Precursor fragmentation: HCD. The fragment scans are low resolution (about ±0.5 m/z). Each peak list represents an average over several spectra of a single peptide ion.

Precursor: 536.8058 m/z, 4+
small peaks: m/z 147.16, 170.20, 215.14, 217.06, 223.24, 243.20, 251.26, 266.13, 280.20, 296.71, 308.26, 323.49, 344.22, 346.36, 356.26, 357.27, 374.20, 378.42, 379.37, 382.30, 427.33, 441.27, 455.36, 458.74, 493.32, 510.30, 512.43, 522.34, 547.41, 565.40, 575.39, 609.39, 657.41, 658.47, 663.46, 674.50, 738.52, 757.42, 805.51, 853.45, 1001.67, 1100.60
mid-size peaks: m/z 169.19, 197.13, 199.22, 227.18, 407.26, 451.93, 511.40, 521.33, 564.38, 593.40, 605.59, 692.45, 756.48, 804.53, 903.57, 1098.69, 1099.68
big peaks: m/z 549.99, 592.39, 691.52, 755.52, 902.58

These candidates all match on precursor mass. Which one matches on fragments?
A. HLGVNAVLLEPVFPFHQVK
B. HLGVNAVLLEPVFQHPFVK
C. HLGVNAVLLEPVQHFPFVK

Candidate A: HLGVNAVLLEPVFPFHQVK.

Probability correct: 99%
Fragment ions:
* 592.39 = b6
* 755.52 = y6
* 549.99 = y9²⁺
* 691.52 = b7
* 902.58 = y7
* 521.33 = b5
* 1098.69 = y9
* 756.48 = y6+i
* 451.93 = y7²⁺
* 804.53 = b8
* 593.40 = b6+i
* 605.59 = y10-H2O²⁺
* 1099.68 = y9+i
* 511.40 = y4
* 903.57 = y7+i
* 692.45 = b7+i
* 564.38 = a6
* 407.26 = b4
* 378.42 = y6²⁺
* 251.26 = b2
* 522.34 = b5+i
* 663.46 = a7
* 1001.67 = y8
* 658.47 = y5
* 308.26 = b3
* 493.32 = y4-H2O or a5
* 296.71 = b6²⁺
* 356.26 = y3-H2O
* 575.39 = b6-NH3
* 223.24 = a2
* 805.51 = b8+i
* 674.50 = b7-NH3
* 374.20 = y3
* 147.16 = y1
* 280.20 = a3
* 512.43 = y4+i
* 738.52 = y6-NH3
* 346.36 = b7²⁺